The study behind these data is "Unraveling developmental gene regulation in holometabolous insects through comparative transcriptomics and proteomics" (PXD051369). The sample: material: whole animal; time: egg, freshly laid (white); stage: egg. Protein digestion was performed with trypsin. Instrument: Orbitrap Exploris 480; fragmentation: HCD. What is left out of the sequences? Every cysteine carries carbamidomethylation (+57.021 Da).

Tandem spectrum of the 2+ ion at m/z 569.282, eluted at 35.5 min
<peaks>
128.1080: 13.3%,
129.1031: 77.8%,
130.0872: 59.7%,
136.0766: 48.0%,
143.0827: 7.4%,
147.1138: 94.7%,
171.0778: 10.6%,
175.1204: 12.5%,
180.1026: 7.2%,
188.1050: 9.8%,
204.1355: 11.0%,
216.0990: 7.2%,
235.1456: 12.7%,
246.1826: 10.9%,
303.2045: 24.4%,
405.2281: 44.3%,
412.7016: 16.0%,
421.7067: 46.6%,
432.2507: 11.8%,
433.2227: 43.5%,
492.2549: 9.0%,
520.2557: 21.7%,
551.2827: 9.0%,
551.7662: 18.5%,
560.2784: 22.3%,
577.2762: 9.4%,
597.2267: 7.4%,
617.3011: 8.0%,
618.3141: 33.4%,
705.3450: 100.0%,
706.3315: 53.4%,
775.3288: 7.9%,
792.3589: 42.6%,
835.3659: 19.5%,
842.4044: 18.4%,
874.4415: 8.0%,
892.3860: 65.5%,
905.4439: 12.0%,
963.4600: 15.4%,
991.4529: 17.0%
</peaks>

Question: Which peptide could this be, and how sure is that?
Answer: (-17.03)-QALHSGEEGVK [firm]

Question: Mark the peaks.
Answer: 129.1031 y1-H2O; 130.0872 y1-NH3; 147.1138 y1; 246.1826 y2; 303.2045 y3; 405.2281 a4; 412.7016 y8-H2O²⁺; 421.7067 y8²⁺; 432.2507 y4; 433.2227 b4; 520.2557 b5; 560.2784 prec-H2O²⁺; 577.2762 b6; 618.3141 y6; 705.3450 y7; 835.3659 b8; 842.4044 y8; 892.3860 b9; 963.4600 a10; 991.4529 b10

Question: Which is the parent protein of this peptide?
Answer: Replication protein A middle subunit (BmRPA2, Q5TLD2), residues 41 to 51.

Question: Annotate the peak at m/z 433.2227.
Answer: The peak at m/z 433.2227 comes from b4, that is, the first 4 residues (QALH), charge 1+.